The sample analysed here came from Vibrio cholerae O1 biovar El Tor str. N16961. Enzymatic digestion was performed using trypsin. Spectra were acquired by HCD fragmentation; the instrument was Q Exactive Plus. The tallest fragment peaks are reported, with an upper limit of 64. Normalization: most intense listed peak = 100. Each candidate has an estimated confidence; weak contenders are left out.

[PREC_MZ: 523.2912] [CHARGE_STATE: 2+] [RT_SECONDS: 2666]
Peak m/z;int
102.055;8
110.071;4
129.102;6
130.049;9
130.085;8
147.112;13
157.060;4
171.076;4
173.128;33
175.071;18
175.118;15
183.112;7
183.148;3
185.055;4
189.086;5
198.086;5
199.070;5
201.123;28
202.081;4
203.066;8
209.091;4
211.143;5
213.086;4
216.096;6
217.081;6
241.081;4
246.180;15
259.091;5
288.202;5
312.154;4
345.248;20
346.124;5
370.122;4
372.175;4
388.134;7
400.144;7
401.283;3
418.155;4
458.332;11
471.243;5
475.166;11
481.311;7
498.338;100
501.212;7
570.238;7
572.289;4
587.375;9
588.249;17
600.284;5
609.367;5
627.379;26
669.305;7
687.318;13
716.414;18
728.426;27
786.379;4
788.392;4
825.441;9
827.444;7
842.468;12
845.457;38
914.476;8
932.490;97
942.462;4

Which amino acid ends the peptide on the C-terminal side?
Residue: lysine (K).

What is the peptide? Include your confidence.
#1 ISEEEIVVK, probability 99%

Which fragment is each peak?
* 102.055 = immonium E
* 129.102 = y1-H2O
* 130.085 = y1-NH3
* 147.112 = y1
* 173.128 = a2
* 183.112 = b2-H2O
* 189.086 = int. SE-CO
* 199.070 = int. SE-H2O
* 201.123 = b2
* 217.081 = int. SE
* 241.081 = int. EE-H2O
* 246.180 = y2
* 259.091 = int. EE
* 312.154 = b3-H2O
* 345.248 = y3
* 346.124 = int. SEE
* 370.122 = int. EEE-H2O
* 372.175 = int. EEI
* 388.134 = int. EEE
* 458.332 = y4
* 471.243 = int. EEIV
* 475.166 = int. SEEE
* 570.238 = b5-H2O
* 587.375 = y5
* 588.249 = b5
* 716.414 = y6
* 827.444 = y7-H2O
* 845.457 = y7
* 914.476 = y8-H2O
* 932.490 = y8

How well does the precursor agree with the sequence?
The error is -2.3 ppm, given a calculated m/z of 523.2924.

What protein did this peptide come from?
Putative transport protein VC_1145 (VC_1145, Q9KSW1), residues 303 to 311.

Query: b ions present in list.
b2 and b5.

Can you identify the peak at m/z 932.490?
The annotation at m/z 932.490 is y8, which stands for the last 8 residues (SEEEIVVK), charge 1+.